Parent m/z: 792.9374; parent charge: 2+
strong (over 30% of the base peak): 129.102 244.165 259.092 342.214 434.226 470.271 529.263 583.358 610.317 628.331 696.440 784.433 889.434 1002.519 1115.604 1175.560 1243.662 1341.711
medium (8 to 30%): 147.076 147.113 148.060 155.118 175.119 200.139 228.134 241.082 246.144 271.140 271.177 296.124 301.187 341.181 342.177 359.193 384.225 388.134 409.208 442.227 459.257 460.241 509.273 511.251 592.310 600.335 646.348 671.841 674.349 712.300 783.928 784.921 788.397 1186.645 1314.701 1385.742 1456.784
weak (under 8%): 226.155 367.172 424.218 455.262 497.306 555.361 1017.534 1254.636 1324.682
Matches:
- KAAAGALITNTNSQPK	confident, 99%
Modified residues: none
Formula: C67H117N21O23
Precursor error: -1.8 ppm
Cleavages seen: 13 of 15
Observed mass: 1583.860 Da
Termini: one end was not made by the enzyme
Residues whose order the peaks leave open: T11-N12, S13-Q14
Assigned peaks: 147.113 [y1], 244.165 [y2], 459.257 [y4], 674.349 [y6], 788.397 [y7], 889.434 [y8], 1002.519 [y9], 1115.604 [y10], 1186.645 [y11], 1243.662 [y12], 1314.701 [y13], 1385.742 [y14], 1456.784 [y15], 200.139 [b2], 271.177 [b3], 342.214 [b4], 470.271 [b6], 583.358 [b7], 696.440 [b8], 1341.711 [b14], 129.102 [y1-H2O], 226.155 [y2-H2O], 442.227 [y4-NH3], 1324.682 [b14-NH3], 555.361 [a7], 783.928 [prec-H2O²⁺], 784.433 [prec-NH3²⁺], 271.140 [internal AAAG]

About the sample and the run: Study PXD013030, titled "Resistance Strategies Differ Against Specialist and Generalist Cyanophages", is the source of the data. Sample conditions: organism: Synechococcus; treatment: cyanophage infection. Proteolysis was carried out with trypsin. The instrument was Q Exactive, and the fragmentation method was HCD.